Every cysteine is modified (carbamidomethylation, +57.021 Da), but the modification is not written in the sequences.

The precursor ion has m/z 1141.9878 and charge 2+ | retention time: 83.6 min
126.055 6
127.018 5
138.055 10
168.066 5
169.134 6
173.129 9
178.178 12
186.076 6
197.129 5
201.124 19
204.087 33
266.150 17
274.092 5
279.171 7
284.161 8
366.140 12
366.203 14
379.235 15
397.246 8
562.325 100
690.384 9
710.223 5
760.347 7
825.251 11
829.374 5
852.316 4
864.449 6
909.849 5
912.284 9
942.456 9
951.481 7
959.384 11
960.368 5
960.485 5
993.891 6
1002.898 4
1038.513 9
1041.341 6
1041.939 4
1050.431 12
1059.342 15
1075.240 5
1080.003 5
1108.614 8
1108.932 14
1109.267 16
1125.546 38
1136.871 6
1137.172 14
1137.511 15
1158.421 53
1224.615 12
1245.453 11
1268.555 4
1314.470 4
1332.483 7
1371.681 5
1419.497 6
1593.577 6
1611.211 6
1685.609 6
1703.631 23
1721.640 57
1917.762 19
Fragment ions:
279.171  y2 +LF
366.203  y3 +S
562.325  y5 +PV
690.384  y6 +Q
864.449  y8 +SS
951.481  y9 +S
1038.513  y10 +S
1125.546  y11 +S
1224.615  y12 +V
1371.681  y13 +F
710.223  b7
825.251  b8 +D
912.284  b9 +S
1158.421  b11 +FV
1245.453  b12 +S
1332.483  b13 +S
1593.577  b16 +SSS
1721.640  b17 +Q
1917.762  b19 +PV
1041.341  b10-H2O
1314.470  b13-H2O
1703.631  b17-H2O
169.134  PV-CO internal
173.129  SL-CO internal
197.129  PV internal
201.124  SL internal
266.150  PVS-H2O internal
284.161  PVS internal
397.246  PVSL internal
Top hit: SCGSSCADSFVSSSSSQPVSLF
Posterior probability: 50%
Could also be: SCGSSCADSFVSSSSSQPVSIF, probability 50%
I/L variants: identical fragment masses.

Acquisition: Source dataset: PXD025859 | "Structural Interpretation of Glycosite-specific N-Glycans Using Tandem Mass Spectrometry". Recorded for this sample: organism: Mus musculus; material: brain; treatment: untreated; extract: MAX glycopeptide enrichment. The proteins were cleaved with trypsin. Instrument used: Orbitrap Fusion Lumos. Fragmentation used: HCD.